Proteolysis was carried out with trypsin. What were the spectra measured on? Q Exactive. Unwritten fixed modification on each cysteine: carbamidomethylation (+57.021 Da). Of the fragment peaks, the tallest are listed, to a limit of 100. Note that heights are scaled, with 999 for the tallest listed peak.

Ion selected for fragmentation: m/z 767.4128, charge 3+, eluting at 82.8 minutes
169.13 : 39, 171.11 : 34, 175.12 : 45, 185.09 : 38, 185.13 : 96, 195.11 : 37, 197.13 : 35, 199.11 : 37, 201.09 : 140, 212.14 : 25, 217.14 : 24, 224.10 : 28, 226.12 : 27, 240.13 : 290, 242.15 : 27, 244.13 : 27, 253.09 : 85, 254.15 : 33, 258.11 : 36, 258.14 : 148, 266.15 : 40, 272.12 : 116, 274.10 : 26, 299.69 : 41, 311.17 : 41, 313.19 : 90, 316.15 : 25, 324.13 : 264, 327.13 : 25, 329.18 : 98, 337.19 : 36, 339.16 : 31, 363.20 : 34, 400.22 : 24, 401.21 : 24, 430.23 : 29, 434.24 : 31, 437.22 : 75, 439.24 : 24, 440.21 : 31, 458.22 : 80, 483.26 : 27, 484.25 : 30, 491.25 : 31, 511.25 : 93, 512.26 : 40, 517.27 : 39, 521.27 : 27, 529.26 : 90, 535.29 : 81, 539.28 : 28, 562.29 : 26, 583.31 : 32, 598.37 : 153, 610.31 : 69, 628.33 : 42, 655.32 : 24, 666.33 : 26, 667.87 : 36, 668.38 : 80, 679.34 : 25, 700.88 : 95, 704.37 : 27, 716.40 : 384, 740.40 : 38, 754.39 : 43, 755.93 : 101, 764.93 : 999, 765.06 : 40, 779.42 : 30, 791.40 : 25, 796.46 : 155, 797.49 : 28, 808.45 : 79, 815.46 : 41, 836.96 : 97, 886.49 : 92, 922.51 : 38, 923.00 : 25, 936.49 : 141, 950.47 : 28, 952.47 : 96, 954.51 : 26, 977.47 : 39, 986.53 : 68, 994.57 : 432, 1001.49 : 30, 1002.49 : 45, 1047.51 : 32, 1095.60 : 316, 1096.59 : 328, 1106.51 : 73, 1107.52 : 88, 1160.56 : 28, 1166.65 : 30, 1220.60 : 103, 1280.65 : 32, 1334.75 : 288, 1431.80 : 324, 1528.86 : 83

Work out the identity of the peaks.
598.37 (y5); 299.69 (y5^2+); 796.46 (y7); 994.57 (y9); 1166.65 (y11); 1334.75 (y13); 667.87 (y13^2+); 1431.80 (y14); 716.40 (y14^2+); 1528.86 (y15); 764.93 (y15^2+); 808.45 (y16^2+); 836.96 (y17^2+); 886.49 (y18^2+); 986.53 (y20^2+); 258.14 (b3); 329.18 (b4); 458.22 (b5); 529.26 (b6); 628.33 (b7); 755.93 (y15-18^2+); 240.13 (b3-18); 311.17 (b4-18); 440.21 (b5-18); 511.25 (b6-18); 610.31 (b7-18); 430.23 (a5); 171.11 (int. AV); 185.09 (int. SP); 185.13 (int. LA); 195.11 (int. PP); 199.11 (int. TP); 201.09 (int. AE); 226.12 (int. VGS-18); 244.13 (int. VGS); 266.15 (int. PPA); 272.12 (int. AEA); 337.19 (int. PPAA); 339.16 (int. GSPP); 363.20 (int. PPPA); 434.24 (int. PPPAA); 535.29 (int. PPPAAT); 539.28 (int. PAATPT)

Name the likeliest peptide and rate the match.
GSLAEAVGSPPPAATPTPTPPTRK
ID confidence: high, 99%
Also possible: -

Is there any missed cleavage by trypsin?
Total missed: 1 (after R23).

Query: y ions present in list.
y5, y7, y9, y11, y13, y14, y15, y16, y17, y18 and y20.

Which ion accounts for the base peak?
The peak at m/z 764.93 is assigned to y15^2+, which represents the last 15 residues (PPPAATPTPTPPTRK), charge 2+.

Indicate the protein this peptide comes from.
Epsin 1 (EPN1, A0A1D5RGX9, Macaca mulatta), residues 532 to 555 (other genes whose proteins hold it: 1).